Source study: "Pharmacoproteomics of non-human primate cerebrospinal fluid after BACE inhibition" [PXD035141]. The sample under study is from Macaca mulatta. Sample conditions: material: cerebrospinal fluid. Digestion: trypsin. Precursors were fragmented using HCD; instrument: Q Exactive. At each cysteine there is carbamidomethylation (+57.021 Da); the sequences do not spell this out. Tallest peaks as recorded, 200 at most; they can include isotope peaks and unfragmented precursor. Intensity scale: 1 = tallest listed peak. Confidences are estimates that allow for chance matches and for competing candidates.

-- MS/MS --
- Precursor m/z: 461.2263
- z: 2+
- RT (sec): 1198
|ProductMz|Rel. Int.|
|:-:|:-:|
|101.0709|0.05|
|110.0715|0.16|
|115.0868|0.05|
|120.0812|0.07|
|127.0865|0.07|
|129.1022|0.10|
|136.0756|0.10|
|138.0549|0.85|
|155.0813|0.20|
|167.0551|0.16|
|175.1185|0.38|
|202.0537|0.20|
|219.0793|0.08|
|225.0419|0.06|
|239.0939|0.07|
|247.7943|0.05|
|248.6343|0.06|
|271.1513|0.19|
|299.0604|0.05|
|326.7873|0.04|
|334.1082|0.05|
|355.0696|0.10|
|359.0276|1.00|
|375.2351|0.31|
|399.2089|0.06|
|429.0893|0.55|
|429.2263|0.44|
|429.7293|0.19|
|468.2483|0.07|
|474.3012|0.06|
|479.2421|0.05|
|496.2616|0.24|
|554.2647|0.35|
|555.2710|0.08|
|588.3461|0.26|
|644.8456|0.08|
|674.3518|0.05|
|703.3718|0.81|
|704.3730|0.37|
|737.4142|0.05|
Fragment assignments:
* 175.1185 = y1
* 375.2351 = y3
* 474.3012 = y4
* 588.3461 = y5
* 703.3718 = y6
* 219.0793 = b2
* 334.1082 = b3
* 155.0813 = b2-64
* 429.2263 = p-64^2
* 429.7293 = p-64^2+i
* 704.3730 = y6+i
Sequence: AM(ox)DNVTVR (very strong, 99%)
Modifications: oxidation on M2 | Calculated monoisotopic mass: 920.4386 Da | Precursor mass error: -0.6 ppm | Cleavages seen: 5 of 7 | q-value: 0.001 | Order not fixed by the main ion series: A1-M2, T6-V7